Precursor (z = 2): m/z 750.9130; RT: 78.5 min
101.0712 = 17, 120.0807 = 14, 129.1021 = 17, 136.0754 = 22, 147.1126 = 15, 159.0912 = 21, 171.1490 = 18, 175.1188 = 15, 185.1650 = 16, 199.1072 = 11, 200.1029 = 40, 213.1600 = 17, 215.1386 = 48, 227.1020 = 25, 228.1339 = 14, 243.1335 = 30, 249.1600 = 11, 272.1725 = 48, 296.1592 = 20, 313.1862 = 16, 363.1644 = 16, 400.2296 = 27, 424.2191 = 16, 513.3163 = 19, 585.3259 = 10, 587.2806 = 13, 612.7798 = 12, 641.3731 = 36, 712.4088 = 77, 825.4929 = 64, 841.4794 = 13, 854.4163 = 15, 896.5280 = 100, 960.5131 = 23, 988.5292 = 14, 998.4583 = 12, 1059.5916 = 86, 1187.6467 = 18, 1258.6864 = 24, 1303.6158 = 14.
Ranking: {"EIAQYALAQIQPR": "almost certain"}
Modified residues: none
Formula: C67H109N19O20
Share of listed intensity explained: 72%
Bond coverage: 11 of 12
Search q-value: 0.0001
Source protein: COP9 signalosome complex subunit 4 (AXG93_267s1160, A0A176VJ99)
Location: 164-176
Species: Marchantia polymorpha
Stretches of unproven order: E1-I2
Assigned peaks:
  896.5280 y8
  1059.5916 y9
  712.4088 y6
  825.4929 y7
  272.1725 y2
  215.1386 a2
  200.1029 int(AQ)
  641.3731 y5
  243.1335 b2
  400.2296 y3
  1258.6864 y11
  136.0754 Imm-Y
  296.1592 b3-H2O
  513.3163 y4
  1187.6467 y10
  101.0712 Imm-Q
  363.1644 int(AQY)
  424.2191 b4-H2O
  313.1862 int(IAQ)
  175.1188 y1
  587.2806 b5-H2O

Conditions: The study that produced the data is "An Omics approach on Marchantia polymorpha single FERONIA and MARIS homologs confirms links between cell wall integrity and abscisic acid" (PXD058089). Sample source (organism): Marchantia polymorpha. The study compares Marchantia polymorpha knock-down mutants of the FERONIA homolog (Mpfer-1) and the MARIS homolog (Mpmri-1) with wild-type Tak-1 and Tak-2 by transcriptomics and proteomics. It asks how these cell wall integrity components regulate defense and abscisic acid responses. Sample details: run type: fraction series; material: thallus with rhizoids; pooled conditions: Tak-1, Tak-2, Mpfer-1, Mpmri-1; extract: strong cation exchange fractionation; fraction: SCX fraction 5. Protease: trypsin. Instrument: Q Exactive Plus (fragmentation by HCD).